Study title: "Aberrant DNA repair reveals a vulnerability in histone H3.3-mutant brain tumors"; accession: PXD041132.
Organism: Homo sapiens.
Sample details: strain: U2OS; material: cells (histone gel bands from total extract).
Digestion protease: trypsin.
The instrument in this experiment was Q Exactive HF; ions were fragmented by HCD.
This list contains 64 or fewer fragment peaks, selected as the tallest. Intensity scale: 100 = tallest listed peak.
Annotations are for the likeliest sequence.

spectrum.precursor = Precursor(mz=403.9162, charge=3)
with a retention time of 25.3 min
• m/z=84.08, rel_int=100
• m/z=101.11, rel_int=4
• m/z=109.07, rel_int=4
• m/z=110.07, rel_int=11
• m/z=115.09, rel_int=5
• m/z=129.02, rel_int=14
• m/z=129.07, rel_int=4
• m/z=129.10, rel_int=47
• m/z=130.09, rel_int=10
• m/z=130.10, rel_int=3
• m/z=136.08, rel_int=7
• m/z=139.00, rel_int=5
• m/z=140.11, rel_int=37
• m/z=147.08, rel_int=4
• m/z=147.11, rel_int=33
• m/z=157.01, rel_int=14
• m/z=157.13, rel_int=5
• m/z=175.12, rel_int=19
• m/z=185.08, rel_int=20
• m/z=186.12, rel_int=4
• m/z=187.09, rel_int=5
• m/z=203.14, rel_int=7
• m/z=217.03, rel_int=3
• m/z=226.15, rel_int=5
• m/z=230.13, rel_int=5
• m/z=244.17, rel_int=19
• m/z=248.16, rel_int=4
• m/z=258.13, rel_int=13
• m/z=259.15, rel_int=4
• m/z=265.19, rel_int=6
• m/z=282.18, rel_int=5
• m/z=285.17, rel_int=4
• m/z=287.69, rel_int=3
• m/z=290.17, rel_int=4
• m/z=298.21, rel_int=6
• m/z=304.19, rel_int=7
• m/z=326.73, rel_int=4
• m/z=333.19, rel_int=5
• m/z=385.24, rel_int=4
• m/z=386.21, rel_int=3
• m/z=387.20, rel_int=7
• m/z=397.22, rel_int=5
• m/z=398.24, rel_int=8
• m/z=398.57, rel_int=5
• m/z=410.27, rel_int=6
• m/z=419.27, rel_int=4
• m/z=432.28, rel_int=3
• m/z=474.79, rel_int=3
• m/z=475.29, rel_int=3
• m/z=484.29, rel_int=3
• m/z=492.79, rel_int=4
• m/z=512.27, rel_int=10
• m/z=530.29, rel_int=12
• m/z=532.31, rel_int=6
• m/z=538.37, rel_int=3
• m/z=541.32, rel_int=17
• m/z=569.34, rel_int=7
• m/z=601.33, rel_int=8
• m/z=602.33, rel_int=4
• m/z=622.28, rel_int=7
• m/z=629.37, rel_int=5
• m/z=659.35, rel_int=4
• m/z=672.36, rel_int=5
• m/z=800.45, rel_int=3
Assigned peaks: 84.08 (immonium K-NH3); 129.10 (y1-H2O); 147.11 (y1); 244.17 (y2); 541.32 (y11²⁺); 530.29 (y6); 130.09 (y1-NH3); 601.33 (y7); 398.24 (precursor-NH3³⁺); 410.27 (b3); 532.31 (b11²⁺); 226.15 (b2); 672.36 (y8); 492.79 (y10²⁺); 101.11 (a1); 800.45 (y9); 475.29 (b10-NH3²⁺); 538.37 (b4); 474.79 (b10-H2O²⁺)
Possible peptides: {"KPK(+56.03)KAAGGATPK": "favoured", "K(+56.03)PKKAAGGATPK": "outside chance"}
Protein: Histone H1.2 (H1-2, P16403); Observed mass: 1208.727 Da